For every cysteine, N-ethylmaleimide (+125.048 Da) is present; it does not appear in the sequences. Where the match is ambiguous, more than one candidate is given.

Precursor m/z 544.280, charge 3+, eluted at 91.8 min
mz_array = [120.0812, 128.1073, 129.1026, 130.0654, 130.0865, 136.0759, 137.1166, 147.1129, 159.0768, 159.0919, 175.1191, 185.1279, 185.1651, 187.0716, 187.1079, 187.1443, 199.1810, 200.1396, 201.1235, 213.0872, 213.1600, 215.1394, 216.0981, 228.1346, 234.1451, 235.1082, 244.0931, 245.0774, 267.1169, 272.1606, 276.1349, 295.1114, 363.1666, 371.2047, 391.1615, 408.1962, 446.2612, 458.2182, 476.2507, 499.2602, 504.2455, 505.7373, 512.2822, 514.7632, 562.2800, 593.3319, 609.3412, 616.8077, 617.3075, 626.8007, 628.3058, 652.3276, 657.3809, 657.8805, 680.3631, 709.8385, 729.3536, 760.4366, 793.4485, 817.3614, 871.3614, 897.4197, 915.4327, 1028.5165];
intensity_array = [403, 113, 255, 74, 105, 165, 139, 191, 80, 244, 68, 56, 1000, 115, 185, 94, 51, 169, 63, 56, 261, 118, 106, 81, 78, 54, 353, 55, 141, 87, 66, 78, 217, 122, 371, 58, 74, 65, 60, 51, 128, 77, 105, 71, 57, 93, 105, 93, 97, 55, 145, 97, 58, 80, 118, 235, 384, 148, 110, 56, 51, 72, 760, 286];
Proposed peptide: LVDAGFIWTEQHSK [high, 99%]
Calculated monoisotopic mass: 1629.8151 Da; Intensity explained: 62%; Bond coverage: 11 of 13; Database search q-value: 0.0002; From protein: 60S ribosomal export protein NMD3 (Nmd3, Q9UB80); Location: 104-117; Observed mass: 1629.818 Da; Order not shown by the fragments: L1-V2, G5-F6
Fragment ions:
ion	m/z
immonium F	120.0812
y1-H2O	129.1026
y1-NH3	130.0865
y1	147.1129
int DA-CO	159.0768
immonium W	159.0919
a2	185.1651
int DA	187.0716
b2	213.1600
y2	234.1451
int DAG	244.0931
int AGF	276.1349
y3	371.2047
int DAGF	391.1615
y7++	458.2182
y4	499.2602
y8++	514.7632
y10++	616.8077
y10++ iso1	617.3075
y5	628.3058
y11++	652.3276
y12++	709.8385
y6	729.3536
y7-H2O	897.4197
y7	915.4327
y8	1028.5165

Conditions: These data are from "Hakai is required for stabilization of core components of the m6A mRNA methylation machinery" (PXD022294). The sample was obtained from Drosophila melanogaster. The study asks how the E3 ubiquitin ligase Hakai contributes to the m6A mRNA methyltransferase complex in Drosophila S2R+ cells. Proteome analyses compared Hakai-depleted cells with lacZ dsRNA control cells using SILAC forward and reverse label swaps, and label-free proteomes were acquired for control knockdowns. Conditions of this sample: strain: S2R+; material: cells; silac mix: Hakai knockdown (heavy) vs lacZ control knockdown (light), forward. The digesting enzyme was trypsin. Acquired on Q Exactive Plus with HCD.